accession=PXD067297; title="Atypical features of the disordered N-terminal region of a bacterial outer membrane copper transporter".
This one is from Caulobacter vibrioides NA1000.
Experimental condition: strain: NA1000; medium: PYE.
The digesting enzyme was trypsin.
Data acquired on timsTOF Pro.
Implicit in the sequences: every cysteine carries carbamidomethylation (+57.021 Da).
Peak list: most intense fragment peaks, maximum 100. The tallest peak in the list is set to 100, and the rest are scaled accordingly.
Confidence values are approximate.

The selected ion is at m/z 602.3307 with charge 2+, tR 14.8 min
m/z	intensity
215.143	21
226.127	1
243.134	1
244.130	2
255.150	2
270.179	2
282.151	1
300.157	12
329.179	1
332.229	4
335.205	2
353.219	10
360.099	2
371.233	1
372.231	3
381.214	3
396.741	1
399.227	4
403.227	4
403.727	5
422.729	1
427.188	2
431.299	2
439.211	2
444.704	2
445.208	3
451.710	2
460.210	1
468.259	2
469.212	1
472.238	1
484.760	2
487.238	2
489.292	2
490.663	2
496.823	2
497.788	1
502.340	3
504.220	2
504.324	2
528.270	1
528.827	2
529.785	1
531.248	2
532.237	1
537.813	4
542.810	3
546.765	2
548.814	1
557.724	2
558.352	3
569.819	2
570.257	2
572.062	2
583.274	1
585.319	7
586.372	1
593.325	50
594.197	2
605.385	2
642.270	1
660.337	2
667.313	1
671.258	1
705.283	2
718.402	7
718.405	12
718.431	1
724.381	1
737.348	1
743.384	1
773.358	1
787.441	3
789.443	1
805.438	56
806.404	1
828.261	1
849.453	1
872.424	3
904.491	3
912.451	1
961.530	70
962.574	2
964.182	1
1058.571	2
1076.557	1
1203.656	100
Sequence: EIGVSDTAVGKK
Probability: 0.99
Also possible: none close
Modified residues: none | Matched intensity: 74% | Bonds covered: 8 of 11 | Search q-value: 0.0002 | Protein match: Ubiquinol-cytochrome C reductase chaperone (CCNA_01429, A0A0H3C9C4) | Stretches of unproven order: D6-T7, G10-K12
Peak annotations:
- 1203.66: precursor
- 961.53: y10
- 805.44: y8
- 593.33: precursor-18^2
- 215.14: a2
- 300.16: b3
- 718.41: y7
- 403.23: y8^2
- 332.23: y3
- 537.81: y11^2
- 399.23: b4
- 381.21: b4-18
- 872.42: b9
- 787.44: y8-18
- 502.34: y5
- 244.13: int GVS
- 270.18: int IGV
- 431.30: y4
- 583.27: b6-18
- 329.18: int TAVG
- 773.36: b8
- 243.13: b2